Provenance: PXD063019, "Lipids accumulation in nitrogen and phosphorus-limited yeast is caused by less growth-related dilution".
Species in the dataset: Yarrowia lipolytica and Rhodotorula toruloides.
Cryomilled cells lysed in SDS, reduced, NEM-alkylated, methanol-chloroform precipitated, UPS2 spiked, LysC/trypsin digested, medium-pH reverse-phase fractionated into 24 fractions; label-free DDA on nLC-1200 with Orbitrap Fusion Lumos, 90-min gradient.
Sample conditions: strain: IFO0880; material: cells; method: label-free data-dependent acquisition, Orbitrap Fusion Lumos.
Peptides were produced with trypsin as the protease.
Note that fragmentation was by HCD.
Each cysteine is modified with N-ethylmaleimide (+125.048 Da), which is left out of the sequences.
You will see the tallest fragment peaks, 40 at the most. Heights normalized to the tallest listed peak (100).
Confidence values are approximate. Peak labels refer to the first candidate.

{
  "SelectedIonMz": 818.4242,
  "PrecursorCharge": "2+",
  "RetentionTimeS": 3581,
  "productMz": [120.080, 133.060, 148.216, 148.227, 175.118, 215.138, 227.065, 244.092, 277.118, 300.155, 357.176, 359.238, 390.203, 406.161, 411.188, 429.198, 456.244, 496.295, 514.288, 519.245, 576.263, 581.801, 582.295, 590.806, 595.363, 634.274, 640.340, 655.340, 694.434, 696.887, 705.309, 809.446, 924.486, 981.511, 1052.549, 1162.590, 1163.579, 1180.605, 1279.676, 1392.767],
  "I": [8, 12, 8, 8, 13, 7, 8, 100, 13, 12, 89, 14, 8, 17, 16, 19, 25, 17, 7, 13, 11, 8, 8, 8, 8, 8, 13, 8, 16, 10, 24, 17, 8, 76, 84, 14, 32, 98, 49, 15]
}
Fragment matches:
- 175.118: y(1)
- 359.238: y(3)
- 496.295: y(4)
- 595.363: y(5)
- 694.434: y(6)
- 924.486: y(8)
- 981.511: y(9)
- 1052.549: y(10)
- 1180.605: y(11)
- 590.806: y(11)^2
- 1279.676: y(12)
- 640.340: y(12)^2
- 1392.767: y(13)
- 696.887: y(13)^2
- 244.092: b(2)
- 357.176: b(3)
- 456.244: b(4)
- 655.340: b(6)
- 1162.590: y(11)-H2O
- 1163.579: y(11)-NH3
- 581.801: y(11)-H2O^2
- 582.295: y(11)-NH3^2
- 227.065: b(2)-NH3
- 429.198: int DDVV
Best match: DQLVQAGDDVVHAIR, probability 99%
Modifications: none
Formula: C69H114N22O24
Explained intensity: 80%
Backbone bonds with an ion: 11 of 14
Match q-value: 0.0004
Observed mass: 1634.834 Da
Residues whose order the peaks leave open: D1-Q2, A13-I14